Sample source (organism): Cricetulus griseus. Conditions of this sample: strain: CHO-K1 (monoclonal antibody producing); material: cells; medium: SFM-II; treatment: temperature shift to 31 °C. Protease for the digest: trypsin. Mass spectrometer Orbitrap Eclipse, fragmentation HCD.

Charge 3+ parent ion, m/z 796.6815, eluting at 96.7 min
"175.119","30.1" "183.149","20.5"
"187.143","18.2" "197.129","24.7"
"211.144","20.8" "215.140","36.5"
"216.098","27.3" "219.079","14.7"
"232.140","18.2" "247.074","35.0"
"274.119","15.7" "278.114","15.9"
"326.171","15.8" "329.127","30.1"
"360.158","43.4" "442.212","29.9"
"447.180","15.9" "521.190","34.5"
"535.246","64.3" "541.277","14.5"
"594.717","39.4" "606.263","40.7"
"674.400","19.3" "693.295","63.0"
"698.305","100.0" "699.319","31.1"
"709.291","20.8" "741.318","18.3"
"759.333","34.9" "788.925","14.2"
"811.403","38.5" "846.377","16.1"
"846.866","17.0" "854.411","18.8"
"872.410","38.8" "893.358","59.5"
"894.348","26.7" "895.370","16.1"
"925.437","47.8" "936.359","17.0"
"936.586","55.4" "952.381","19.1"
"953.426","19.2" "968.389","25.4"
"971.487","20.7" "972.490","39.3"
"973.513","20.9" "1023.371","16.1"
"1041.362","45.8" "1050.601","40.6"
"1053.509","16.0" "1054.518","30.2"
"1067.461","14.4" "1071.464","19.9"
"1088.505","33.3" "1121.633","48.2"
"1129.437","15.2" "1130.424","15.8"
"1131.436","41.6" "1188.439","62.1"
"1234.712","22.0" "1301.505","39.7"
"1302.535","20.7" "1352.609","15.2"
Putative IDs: {"LTESPC[Carbamidomethyl]ALVASQYGW[Dioxidation]SGNMER": "tentative"}
Measured neutral mass: 2387.023 Da
Peak annotations: y1 (175.12), a2 (187.14), b2-H2O (197.13), b2 (215.14), b3-H2O (326.17), internal PC[Carbamidomethyl]A (329.13), internal PC[Carbamidomethyl]AL (442.21), y7-H2O++ (447.18), internal PC[Carbamidomethyl]ALV (541.28), y5 (606.26), y6 (693.30), y12++ (709.29), b7-H2O (741.32), b7 (759.33), b8-H2O (854.41), b8 (872.41), y7-H2O (893.36), y7-NH3 (894.35), y8 (968.39), b9 (971.49), y9 (1131.44)